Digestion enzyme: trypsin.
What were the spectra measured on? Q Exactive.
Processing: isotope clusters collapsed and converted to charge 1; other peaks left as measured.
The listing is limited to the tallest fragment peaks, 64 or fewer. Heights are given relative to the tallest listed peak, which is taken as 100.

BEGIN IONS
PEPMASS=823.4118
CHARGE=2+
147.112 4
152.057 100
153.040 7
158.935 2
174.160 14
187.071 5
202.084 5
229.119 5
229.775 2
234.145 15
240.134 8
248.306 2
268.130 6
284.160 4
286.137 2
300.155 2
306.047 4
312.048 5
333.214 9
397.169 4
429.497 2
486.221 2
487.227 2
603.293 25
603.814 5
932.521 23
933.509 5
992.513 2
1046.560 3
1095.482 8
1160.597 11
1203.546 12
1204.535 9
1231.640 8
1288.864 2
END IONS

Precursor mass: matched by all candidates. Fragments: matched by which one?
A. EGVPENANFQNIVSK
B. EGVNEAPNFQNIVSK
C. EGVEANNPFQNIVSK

C. b and y ions matched in the spectrum: 5 for A, 6 for B and 10 for C.

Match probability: 0.99
Ion assignments: 147.112 (y_1); 187.071 (b_2); 234.145 (y_2); 268.130 (b_3-H2O); 286.137 (b_3); 300.155 (int VEA); 333.214 (y_3); 397.169 (b_4-H2O); 486.221 (b_5); 487.227 (int NPFQ); 932.521 (y_8); 1046.560 (y_9); 1160.597 (y_10); 1231.640 (y_11)